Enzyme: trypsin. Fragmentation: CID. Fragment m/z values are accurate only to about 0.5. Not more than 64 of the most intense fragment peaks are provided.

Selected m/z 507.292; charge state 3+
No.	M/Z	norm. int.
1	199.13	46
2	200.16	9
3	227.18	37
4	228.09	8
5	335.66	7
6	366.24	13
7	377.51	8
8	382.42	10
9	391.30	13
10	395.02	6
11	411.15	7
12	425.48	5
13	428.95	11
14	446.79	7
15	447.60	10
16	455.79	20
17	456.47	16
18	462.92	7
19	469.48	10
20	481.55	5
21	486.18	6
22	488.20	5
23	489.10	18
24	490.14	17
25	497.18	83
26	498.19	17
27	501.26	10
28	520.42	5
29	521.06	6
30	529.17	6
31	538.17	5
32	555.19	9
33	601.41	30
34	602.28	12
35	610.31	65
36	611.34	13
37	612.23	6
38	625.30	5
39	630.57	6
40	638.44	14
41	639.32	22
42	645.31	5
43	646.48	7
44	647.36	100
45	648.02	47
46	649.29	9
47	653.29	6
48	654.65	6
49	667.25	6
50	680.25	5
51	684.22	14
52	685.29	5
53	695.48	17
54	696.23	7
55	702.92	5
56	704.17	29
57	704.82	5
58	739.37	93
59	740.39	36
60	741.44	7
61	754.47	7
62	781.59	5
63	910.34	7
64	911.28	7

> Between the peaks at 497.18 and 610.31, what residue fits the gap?
The residue mass of leucine or isoleucine (L/I) is 113.08, which matches the gap of 113.13.

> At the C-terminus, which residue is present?
Lysine, i.e. K.

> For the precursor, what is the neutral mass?
1518.854 Da, found by subtracting 1.00728 from the m/z and multiplying the difference by 3.

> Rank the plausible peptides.
LLK(+6.02)EYQELMNVK(+6.02) - very high, 99%

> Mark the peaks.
[(647.36, "y10++"), (739.37, "y6+"), (497.18, "y4+"), (610.31, "y5+"), (199.13, "a2+"), (227.18, "b2+"), (740.39, "y6+ M+1"), (704.17, "y11++"), (455.79, "b7++"), (498.19, "y4+ M+1"), (684.22, "b11++"), (638.44, "y10-H2O++"), (391.30, "b6++"), (611.34, "y5+ M+1"), (366.24, "y3+"), (501.26, "parent-H2O+++"), (382.42, "b6-H2O++"), (653.29, "b5+")]

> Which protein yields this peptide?
Keratin, type II cytoskeletal 6A (Krt6a, P50446), residues 433 to 444 (shared; other genes: 4).

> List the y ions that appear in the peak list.
y3, y4, y5, y6, y10 and y11.

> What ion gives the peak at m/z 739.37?
The peak at m/z 739.37 is assigned to y6+, which represents the last 6 residues (ELMNVK), charge 1+.